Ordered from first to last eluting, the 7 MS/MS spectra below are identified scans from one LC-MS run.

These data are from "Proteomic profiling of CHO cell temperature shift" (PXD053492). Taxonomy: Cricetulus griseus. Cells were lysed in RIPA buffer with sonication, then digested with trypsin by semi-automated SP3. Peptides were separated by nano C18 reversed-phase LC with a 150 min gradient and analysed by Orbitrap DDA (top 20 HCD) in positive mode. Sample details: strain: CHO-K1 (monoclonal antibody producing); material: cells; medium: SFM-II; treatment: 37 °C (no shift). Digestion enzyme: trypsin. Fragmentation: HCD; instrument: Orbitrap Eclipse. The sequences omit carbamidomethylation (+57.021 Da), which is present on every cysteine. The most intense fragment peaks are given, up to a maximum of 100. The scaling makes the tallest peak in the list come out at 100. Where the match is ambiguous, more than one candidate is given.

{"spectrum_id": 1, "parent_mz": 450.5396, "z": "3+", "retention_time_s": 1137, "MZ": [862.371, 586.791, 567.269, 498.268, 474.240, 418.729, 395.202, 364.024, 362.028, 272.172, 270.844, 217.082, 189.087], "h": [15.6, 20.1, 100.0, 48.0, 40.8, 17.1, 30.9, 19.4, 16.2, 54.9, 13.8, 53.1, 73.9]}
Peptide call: SEGESAGPHPEPR
Confidence in the match: 0.90
Molecular formula: C55H84N18O22
Error: -2.8 ppm
Cleavages seen: 5 of 12
Measured neutral mass: 1348.597 Da
Fragment ions:
m/z 272.172: y_2
m/z 498.268: y_4
m/z 395.202: y_7++
m/z 474.240: y_9++
m/z 567.269: y_11++
m/z 217.082: b_2
m/z 189.087: a_2

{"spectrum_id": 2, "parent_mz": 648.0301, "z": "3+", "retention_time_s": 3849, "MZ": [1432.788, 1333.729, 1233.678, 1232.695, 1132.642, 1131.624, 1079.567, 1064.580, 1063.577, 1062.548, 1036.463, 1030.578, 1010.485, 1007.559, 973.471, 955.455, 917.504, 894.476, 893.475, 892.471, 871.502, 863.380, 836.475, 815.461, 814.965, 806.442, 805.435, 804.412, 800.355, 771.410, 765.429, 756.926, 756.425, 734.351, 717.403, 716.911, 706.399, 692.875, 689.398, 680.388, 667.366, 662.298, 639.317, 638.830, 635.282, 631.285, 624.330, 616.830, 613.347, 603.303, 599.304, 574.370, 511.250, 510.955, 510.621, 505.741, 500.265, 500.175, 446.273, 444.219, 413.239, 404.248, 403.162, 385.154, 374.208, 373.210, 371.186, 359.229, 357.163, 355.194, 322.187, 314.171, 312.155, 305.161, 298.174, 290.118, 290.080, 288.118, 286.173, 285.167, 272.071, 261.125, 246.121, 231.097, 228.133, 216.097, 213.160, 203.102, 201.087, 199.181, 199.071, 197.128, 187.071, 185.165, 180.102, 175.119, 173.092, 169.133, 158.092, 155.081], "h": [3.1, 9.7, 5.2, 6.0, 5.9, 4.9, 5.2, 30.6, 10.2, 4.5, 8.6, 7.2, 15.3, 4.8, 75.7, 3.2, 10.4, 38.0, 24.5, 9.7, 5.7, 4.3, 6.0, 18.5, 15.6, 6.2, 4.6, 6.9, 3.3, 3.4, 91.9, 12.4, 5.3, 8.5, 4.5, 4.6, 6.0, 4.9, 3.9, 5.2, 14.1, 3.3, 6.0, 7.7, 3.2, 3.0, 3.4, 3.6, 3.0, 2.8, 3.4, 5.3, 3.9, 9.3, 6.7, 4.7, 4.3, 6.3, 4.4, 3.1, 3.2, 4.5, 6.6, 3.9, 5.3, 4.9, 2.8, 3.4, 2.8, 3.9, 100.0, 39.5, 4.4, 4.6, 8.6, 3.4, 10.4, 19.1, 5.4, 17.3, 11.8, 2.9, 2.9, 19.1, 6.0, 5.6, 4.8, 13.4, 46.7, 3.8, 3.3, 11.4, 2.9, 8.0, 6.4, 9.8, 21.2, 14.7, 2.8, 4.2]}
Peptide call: AEIVPVTTTILDDKGNKK
Confidence in the match: 0.99
Molecular formula: C85H148N22O29
Error: -5.0 ppm
Cleavages seen: 13 of 17
Measured neutral mass: 1941.068 Da
Fragment ions:
m/z 446.273: y_4
m/z 574.370: y_5
m/z 689.398: y_6
m/z 804.412: y_7
m/z 917.504: y_8
m/z 1030.578: y_9
m/z 1131.624: y_10
m/z 1232.695: y_11
m/z 1333.729: y_12
m/z 667.366: y_12++
m/z 1432.788: y_13
m/z 716.911: y_13++
m/z 765.429: y_14++
m/z 814.965: y_15++
m/z 871.502: y_16++
m/z 201.087: b_2
m/z 314.171: b_3
m/z 413.239: b_4
m/z 756.425: y_14-H2O++
m/z 756.926: y_14-NH3++
m/z 806.442: y_15-NH3++
m/z 894.476: b_9-H2O
m/z 1007.559: b_10-H2O
m/z 173.092: a_2
m/z 286.173: a_3
m/z 298.174: PVT internal
m/z 815.461: y_15++ isotope

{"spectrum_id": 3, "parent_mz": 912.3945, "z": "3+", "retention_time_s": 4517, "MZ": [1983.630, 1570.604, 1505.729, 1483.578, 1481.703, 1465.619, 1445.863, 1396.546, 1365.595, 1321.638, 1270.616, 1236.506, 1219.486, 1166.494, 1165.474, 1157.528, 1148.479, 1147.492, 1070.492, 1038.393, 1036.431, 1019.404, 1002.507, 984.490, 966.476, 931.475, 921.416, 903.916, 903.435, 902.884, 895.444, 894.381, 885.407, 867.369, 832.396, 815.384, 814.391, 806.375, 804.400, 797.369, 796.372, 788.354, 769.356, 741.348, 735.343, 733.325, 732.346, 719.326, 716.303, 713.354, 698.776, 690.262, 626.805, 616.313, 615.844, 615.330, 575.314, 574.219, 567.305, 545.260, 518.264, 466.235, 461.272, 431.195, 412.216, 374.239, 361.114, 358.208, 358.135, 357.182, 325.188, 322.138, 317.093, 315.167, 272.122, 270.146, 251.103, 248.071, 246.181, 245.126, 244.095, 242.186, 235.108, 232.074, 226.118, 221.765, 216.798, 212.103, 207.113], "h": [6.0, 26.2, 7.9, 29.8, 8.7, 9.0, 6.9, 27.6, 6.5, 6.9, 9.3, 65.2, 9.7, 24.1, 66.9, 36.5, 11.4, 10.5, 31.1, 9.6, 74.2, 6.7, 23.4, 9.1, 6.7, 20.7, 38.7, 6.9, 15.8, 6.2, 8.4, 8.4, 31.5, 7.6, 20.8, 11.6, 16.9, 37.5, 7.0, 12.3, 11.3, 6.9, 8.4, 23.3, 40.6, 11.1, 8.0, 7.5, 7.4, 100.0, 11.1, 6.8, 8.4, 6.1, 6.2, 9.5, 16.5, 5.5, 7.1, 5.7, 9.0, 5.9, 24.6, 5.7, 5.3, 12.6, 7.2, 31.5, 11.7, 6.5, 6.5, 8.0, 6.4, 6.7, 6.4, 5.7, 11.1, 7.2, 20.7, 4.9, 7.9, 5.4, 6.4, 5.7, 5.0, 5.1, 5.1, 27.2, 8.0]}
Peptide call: VSTTENSLVAYSSCAEDDACNSQVK
Confidence in the match: 0.99
Molecular formula: C109H175N31O47S2
Error: -3.0 ppm
Cleavages seen: 17 of 24
Measured neutral mass: 2734.162 Da
Fragment ions:
m/z 246.181: y_2
m/z 374.239: y_3
m/z 461.272: y_4
m/z 575.314: y_5
m/z 735.343: y_6
m/z 806.375: y_7
m/z 921.416: y_8
m/z 1036.431: y_9
m/z 1165.474: y_10
m/z 1236.506: y_11
m/z 1396.546: y_12
m/z 698.776: y_12++
m/z 1483.578: y_13
m/z 1570.604: y_14
m/z 719.326: b_7
m/z 832.396: b_8
m/z 931.475: b_9
m/z 1002.507: b_10
m/z 1019.404: y_9-NH3
m/z 1219.486: y_11-NH3
m/z 690.262: y_12-NH3++
m/z 270.146: b_3-H2O
m/z 814.391: b_8-H2O
m/z 815.384: b_8-NH3
m/z 984.490: b_10-H2O
m/z 1321.638: b_13-H2O
m/z 207.113: AY-CO internal
m/z 232.074: CA internal
m/z 235.108: AY internal
m/z 248.071: SC internal
m/z 251.103: YS internal
m/z 315.167: NSL internal
m/z 322.138: AYS internal
m/z 361.114: CAE internal

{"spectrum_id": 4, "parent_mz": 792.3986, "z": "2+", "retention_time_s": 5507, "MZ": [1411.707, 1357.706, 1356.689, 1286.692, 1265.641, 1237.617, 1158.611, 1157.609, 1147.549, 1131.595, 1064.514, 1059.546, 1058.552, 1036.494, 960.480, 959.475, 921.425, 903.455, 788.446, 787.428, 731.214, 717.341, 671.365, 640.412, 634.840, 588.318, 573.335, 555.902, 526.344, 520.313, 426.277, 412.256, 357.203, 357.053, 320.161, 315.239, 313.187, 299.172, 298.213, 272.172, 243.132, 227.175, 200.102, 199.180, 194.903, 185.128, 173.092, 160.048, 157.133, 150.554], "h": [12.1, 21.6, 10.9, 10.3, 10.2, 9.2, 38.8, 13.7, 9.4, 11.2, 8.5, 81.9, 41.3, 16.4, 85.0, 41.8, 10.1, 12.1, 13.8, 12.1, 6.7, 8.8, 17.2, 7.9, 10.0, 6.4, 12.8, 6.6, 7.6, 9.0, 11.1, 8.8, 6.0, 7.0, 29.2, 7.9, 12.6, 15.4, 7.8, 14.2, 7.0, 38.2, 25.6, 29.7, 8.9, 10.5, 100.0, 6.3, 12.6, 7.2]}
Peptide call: ALYSLGSKEDTVFGP
Confidence in the match: 0.90
Molecular formula: C72H110N16O24
Error: -3.3 ppm
Cleavages seen: 4 of 14
Measured neutral mass: 1582.783 Da
Fragment ions:
m/z 173.092: y_2
m/z 320.161: y_3
m/z 1036.494: y_10
m/z 185.128: b_2
m/z 1411.707: b_13
m/z 157.133: a_2
Likely co-fragmented peptide: ILAQVVGDVDTSLPR/2 at m/z 791.94, with b_2 227.175, y_2 272.172, b_3 298.213, y_5 573.335, y_7 787.428, y_9 959.475, y_10 1058.552, y_11 1157.609

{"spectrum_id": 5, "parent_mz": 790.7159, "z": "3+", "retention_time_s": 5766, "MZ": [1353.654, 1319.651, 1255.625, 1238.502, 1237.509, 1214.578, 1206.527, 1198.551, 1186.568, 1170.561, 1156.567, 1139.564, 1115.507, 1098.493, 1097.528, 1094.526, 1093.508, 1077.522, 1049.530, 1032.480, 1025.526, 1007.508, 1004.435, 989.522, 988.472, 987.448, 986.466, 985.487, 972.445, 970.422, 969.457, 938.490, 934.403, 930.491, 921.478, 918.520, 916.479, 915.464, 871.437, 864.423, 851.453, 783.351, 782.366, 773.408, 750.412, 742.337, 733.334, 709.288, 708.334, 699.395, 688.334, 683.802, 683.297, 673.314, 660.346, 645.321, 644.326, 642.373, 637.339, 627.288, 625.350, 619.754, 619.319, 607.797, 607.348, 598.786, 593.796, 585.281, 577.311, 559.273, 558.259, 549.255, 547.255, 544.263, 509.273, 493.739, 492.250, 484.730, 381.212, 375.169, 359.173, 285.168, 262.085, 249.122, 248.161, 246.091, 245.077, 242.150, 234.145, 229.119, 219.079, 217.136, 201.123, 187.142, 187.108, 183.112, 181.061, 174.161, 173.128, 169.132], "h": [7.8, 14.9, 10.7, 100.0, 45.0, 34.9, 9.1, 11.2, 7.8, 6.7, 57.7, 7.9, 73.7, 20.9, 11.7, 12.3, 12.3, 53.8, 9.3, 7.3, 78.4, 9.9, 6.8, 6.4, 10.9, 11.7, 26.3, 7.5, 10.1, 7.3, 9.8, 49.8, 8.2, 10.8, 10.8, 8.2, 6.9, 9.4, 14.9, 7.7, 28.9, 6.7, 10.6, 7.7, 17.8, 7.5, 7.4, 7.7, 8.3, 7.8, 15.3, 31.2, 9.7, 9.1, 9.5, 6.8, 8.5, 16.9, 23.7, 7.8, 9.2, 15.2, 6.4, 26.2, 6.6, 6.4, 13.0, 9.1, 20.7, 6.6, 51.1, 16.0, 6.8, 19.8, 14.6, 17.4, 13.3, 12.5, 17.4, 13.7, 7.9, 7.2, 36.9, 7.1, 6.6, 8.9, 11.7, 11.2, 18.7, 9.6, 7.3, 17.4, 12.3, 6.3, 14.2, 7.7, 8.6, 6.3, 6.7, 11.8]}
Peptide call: QRFPLGGDDEVMSSTLQQFSK
Confidence in the match: 0.99
Molecular formula: C102H160N28O35S
Error: -2.7 ppm
Cleavages seen: 15 of 20
Measured neutral mass: 2369.126 Da
Fragment ions:
m/z 234.145: y_2
m/z 381.212: y_3
m/z 509.273: y_4
m/z 637.339: y_5
m/z 750.412: y_6
m/z 851.453: y_7
m/z 938.490: y_8
m/z 1025.526: y_9
m/z 1156.567: y_10
m/z 1255.625: y_11
m/z 285.168: b_2
m/z 642.373: b_5
m/z 699.395: b_6
m/z 871.437: b_8
m/z 986.466: b_9
m/z 493.739: b_9++
m/z 1115.507: b_10
m/z 558.259: b_10++
m/z 1214.578: b_11
m/z 607.797: b_11++
m/z 673.314: b_12++
m/z 492.250: y_4-NH3
m/z 619.319: y_5-H2O
m/z 921.478: y_8-NH3
m/z 1007.508: y_9-H2O
m/z 625.350: b_5-NH3
m/z 484.730: b_9-H2O++
m/z 1098.493: b_10-NH3
m/z 549.255: b_10-H2O++
m/z 598.786: b_11-H2O++
m/z 201.123: EV-CO internal
m/z 219.079: MS internal
m/z 229.119: EV internal
m/z 242.150: LQ internal
m/z 245.077: DE internal

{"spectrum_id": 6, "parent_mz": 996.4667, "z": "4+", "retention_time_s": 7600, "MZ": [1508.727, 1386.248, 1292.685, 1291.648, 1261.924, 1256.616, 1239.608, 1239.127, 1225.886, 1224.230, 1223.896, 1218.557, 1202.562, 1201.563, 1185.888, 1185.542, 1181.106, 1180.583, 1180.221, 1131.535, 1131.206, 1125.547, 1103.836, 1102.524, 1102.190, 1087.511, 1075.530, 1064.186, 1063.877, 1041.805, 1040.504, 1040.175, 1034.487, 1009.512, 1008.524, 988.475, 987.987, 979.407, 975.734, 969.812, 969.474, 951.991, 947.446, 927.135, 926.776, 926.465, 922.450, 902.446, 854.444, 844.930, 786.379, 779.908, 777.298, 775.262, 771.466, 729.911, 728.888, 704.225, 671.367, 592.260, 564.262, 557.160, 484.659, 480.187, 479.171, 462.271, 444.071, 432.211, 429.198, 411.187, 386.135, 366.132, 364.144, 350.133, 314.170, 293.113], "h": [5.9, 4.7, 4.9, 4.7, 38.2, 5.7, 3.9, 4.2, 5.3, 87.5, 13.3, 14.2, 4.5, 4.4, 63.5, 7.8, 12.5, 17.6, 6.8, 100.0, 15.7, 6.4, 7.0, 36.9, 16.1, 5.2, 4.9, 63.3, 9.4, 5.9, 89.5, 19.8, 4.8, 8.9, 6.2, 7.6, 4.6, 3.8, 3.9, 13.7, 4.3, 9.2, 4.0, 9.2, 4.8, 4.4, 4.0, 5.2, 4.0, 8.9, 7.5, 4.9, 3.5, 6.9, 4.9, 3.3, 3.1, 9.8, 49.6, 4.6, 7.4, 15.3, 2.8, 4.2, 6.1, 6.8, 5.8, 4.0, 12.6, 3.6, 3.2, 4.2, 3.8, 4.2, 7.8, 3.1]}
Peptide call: AEIDYSDAPDEFRDPLMDTLMTDPVRLPSGTIMDR
Confidence in the match: 0.90
Molecular formula: C170H268N44O60S3
Error: -1.4 ppm
Cleavages seen: 12 of 34
Measured neutral mass: 3981.838 Da
Fragment ions:
m/z 671.367: y_12++
m/z 728.888: y_13++
m/z 844.930: y_15++
m/z 951.991: y_17++
m/z 1009.512: y_18++
m/z 926.465: y_24+++
m/z 969.474: y_25+++
m/z 1040.175: y_27+++
m/z 1102.190: y_29+++
m/z 1131.206: y_30+++
m/z 1185.542: y_31+++
m/z 1223.896: y_32+++
m/z 314.170: b_3
m/z 429.198: b_4
m/z 592.260: b_5
m/z 411.187: b_4-H2O
m/z 564.262: a_5
m/z 969.812: y_25+++ isotope
m/z 1102.524: y_29+++ isotope

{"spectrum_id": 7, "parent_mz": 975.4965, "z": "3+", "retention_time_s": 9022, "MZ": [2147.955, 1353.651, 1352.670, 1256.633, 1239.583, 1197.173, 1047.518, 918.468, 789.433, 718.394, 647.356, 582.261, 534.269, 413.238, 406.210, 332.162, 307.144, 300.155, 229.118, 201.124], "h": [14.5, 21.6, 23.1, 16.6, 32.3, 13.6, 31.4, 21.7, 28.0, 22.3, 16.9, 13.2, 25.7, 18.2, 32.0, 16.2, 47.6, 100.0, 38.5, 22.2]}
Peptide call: DLALPIGNELEEDLEILEEAALQVCK
Confidence in the match: 0.90
Molecular formula: C127H210N30O46S
Error: -2.0 ppm
Cleavages seen: 11 of 25
Measured neutral mass: 2923.468 Da
Fragment ions:
m/z 307.144: y_2
m/z 406.210: y_3
m/z 534.269: y_4
m/z 647.356: y_5
m/z 718.394: y_6
m/z 789.433: y_7
m/z 918.468: y_8
m/z 1047.518: y_9
m/z 1256.633: y_22++
m/z 229.118: b_2
m/z 300.155: b_3
m/z 413.238: b_4
m/z 201.124: a_2